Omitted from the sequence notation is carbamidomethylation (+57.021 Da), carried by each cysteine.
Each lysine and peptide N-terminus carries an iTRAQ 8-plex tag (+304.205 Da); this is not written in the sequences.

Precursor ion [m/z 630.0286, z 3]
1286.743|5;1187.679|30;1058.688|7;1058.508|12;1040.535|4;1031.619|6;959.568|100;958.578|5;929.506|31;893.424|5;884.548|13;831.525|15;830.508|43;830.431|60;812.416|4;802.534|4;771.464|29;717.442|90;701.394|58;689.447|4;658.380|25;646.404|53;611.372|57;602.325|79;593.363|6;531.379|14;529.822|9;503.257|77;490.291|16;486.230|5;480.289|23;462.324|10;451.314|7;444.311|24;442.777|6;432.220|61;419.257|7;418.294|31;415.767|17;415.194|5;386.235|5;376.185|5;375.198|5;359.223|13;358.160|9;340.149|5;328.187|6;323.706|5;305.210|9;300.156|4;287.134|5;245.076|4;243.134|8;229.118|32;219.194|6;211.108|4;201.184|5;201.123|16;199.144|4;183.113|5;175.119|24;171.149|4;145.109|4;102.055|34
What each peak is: {"175.12": "y1", "375.20": "y3", "432.22": "y4", "503.26": "y5", "602.33": "y6", "701.39": "y7", "830.43": "y8", "929.51": "y9", "418.29": "b1", "531.38": "b2", "646.40": "b3", "717.44": "b4", "959.57": "b6", "1187.68": "b8", "1286.74": "b9", "287.13": "y2-NH3", "415.19": "y4-NH3", "486.23": "y5-NH3", "812.42": "y8-H2O", "1040.54": "y10-H2O", "689.45": "a4", "171.15": "internal-VV-CO", "199.14": "internal-VV", "201.12": "internal-LN(deam)-CO", "229.12": "internal-LN(deam)", "243.13": "internal-LE", "300.16": "internal-LN(deam)A", "328.19": "internal-VEV", "340.15": "internal-EVE-H2O", "358.16": "internal-EVE", "102.06": "immonium E", "305.21": "whole tag"}
Hits: {"ILN(deam)ALEVEVVAGAER": "very high"}
PTMs: deamidation on N3
Elemental formula: C76[13C]7H142N21[15N]O27
Precursor mass error: +1.0 ppm
Intensity explained: 68%
Backbone bonds with an ion: 12 of 14
Source protein: ATP synthase subunit beta (atpB, B7FS46)
Location: 47-61
Taxon: Phaeodactylum tricornutum
Measured neutral mass: 1887.064 Da
Stretches of unproven order: L5-E6, A13-E14

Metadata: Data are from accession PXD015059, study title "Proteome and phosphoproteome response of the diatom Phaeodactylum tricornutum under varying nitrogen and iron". The sample is from Phaeodactylum tricornutum. Sample details: material: cells. For digestion, trypsin was used. The measurements were made on LTQ Orbitrap Velos.